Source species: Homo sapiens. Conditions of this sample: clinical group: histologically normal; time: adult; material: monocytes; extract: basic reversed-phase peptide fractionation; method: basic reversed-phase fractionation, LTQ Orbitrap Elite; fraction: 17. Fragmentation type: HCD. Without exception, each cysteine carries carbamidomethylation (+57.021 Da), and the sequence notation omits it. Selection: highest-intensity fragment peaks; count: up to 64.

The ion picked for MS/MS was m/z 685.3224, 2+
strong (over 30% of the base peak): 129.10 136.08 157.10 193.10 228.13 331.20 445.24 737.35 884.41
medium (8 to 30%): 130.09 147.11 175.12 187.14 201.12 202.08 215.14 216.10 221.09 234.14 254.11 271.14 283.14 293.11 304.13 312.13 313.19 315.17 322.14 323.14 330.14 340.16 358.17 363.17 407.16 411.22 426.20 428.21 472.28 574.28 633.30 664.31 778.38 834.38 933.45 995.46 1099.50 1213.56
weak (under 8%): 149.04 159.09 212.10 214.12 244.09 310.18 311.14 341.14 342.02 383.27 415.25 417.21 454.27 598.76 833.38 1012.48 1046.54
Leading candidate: [Carbamyl]-LNSQFYENPSK (confident)
PTMs: carbamylation on the N-terminus | Share of listed intensity explained: 68% | Cleavages seen: 10 of 10 | From protein: Serine/threonine-protein phosphatase CPPED1 (CPPED1, Q9BRF8) | Residues: 163-173 | Measured neutral mass: 1368.630 Da | Residues whose order the peaks leave open: none
Identified fragments: 129.10 -> a1+ | 130.09 -> y1-NH3+ | 136.08 -> imm(Y) | 147.11 -> y1+ | 157.10 -> b1+ | 202.08 -> NS internal | 212.10 -> NP internal | 216.10 -> SQ internal | 234.14 -> y2+ | 244.09 -> EN internal | 254.11 -> b2-NH3+ | 271.14 -> b2+ | 283.14 -> FY-CO internal | 293.11 -> YE internal | 311.14 -> FY internal | 312.13 -> NSQ-H2O internal | 313.19 -> y3-H2O+ | 330.14 -> NSQ internal | 331.20 -> y3+ | 340.16 -> b3-H2O+ | 341.14 -> b3-NH3+ | 358.17 -> b3+ | 363.17 -> SQF internal | 407.16 -> YEN internal | 428.21 -> y4-NH3+ | 445.24 -> y4+ | 574.28 -> y5+ | 598.76 -> y10-NH3++ | 633.30 -> b5+ | 737.35 -> y6+ | 884.41 -> y7+ | 1012.48 -> y8+ | 1099.50 -> y9+